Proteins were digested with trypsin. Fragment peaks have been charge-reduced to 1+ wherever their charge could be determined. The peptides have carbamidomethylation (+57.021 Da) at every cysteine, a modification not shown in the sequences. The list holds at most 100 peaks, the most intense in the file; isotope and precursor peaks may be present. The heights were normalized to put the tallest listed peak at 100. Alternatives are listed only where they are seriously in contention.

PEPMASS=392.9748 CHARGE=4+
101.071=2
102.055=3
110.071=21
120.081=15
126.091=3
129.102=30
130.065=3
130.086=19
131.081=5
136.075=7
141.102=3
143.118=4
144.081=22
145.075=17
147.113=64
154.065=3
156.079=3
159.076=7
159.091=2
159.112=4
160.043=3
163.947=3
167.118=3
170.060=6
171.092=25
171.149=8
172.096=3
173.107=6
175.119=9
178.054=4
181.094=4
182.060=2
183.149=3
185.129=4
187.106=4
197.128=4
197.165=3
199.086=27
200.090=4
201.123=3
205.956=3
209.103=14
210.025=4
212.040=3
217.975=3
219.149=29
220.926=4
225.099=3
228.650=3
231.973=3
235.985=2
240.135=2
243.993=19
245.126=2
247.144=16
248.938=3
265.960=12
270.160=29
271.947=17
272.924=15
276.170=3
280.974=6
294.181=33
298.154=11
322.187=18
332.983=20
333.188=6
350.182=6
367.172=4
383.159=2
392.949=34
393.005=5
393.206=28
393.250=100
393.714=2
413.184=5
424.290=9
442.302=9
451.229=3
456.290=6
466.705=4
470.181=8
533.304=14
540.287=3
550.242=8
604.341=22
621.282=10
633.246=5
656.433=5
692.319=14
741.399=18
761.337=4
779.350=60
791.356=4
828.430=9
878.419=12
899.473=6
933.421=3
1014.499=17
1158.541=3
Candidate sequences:
- KIVTLDASHASLASR (firm)
Chemical formula: C67H117N21O22 | Theoretical neutral mass: 1567.8682 Da | Mass error: +1.2 ppm | Intensity explained: 13% | Bonds covered: 9 of 14 | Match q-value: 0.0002 | Stretches of unproven order: K1-T4, S11-L12, A13-S14
Peaks accounted for: 175.119 = y1, 333.188 = y3, 533.304 = y5, 604.341 = y6, 741.399 = y7, 828.430 = y8, 899.473 = y9, 1014.499 = y10, 442.302 = b4, 245.126 = y2-NH3, 424.290 = b4-H2O, 110.071 = Imm-H